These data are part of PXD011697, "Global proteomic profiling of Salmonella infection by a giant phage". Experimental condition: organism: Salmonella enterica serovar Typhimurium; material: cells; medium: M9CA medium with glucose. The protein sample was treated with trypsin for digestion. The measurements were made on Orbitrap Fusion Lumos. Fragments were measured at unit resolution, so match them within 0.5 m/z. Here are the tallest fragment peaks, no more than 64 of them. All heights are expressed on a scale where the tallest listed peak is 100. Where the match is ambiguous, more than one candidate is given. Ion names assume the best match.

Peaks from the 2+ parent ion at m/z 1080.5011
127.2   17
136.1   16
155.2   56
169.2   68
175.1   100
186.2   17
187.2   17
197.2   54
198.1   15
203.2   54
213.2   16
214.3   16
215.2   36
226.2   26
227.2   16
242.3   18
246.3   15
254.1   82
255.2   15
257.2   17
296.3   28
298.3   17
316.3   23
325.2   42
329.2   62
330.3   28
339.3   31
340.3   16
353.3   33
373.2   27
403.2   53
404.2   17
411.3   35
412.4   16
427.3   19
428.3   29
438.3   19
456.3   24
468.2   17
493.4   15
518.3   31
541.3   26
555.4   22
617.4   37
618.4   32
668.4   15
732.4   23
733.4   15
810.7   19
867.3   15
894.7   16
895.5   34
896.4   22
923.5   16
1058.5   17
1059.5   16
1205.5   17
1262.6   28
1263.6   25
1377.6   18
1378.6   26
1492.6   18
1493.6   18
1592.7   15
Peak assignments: [(403.2, "y3"), (518.3, "y4"), (617.4, "y5"), (732.4, "y6"), (895.5, "y7"), (1058.5, "y8"), (1205.5, "y9"), (1262.6, "y10"), (1377.6, "y11"), (1492.6, "y12"), (894.7, "y15 2+"), (203.2, "b2"), (316.3, "b3"), (373.2, "b4"), (668.4, "b7"), (298.3, "b3-H2O"), (541.3, "a6"), (175.1, "y1 or a2"), (136.1, "imm. Y"), (404.2, "y3 isotope"), (896.4, "y7 isotope"), (1263.6, "y10 isotope"), (1493.6, "y12 isotope")]
Proposed sequence: MAIGPVVDN(deam)GFYYDVDLDR (strong, 90%)
Formula: C97H142N22O32S; Precursor error: -0.2 ppm; Measured neutral mass: 2158.988 Da